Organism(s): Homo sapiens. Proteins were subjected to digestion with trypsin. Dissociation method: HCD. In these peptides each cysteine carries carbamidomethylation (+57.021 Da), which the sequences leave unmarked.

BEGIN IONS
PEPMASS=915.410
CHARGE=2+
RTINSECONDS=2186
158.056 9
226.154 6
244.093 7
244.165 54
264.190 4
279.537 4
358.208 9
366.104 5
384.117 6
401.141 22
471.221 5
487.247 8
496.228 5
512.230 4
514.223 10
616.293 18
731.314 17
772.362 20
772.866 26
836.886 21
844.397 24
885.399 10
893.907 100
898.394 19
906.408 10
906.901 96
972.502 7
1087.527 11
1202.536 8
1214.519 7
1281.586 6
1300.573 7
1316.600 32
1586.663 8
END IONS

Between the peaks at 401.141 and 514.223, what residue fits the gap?
The residue matching the gap of 113.082 is leucine or isoleucine (L/I), residue mass 113.084.

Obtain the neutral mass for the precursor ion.
The neutral mass is 1828.805 Da, from (m/z − 1.00728) × 2.

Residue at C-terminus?
Residue: lysine (K).

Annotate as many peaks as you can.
{"y2": 244.165, "y3": 358.208, "y4": 487.247, "y5": 616.293, "y6": 731.314, "y7": 844.397, "y8": 972.502, "y9": 1087.527, "y10": 1202.536, "y11": 1316.600, "y13 2+": 772.362, "y14 2+": 836.886, "b1": 158.056, "b3": 401.141, "b4": 514.223, "b10": 1214.519, "b13": 1586.663, "y2-H2O": 226.154, "b3-NH3": 384.117, "precursor-H2O 2+": 906.408, "precursor-NH3 2+": 906.901, "int. EN": 244.093, "int. ENLN": 471.221, "y13 2+ iso1": 772.866}

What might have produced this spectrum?
1. [+43.0058]-NENLNDDKLDEENPK, very strong

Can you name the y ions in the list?
y2, y3, y4, y5, y6, y7, y8, y9, y10, y11, y13 and y14.

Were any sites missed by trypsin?
1, namely after K8.

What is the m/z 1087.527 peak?
You are looking at y9 at m/z 1087.527, which corresponds to the last 9 residues (DKLDEENPK), charge 1+.

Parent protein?
AT-rich interactive domain-containing protein 4A (ARID4A, P29374), residues 724 to 738.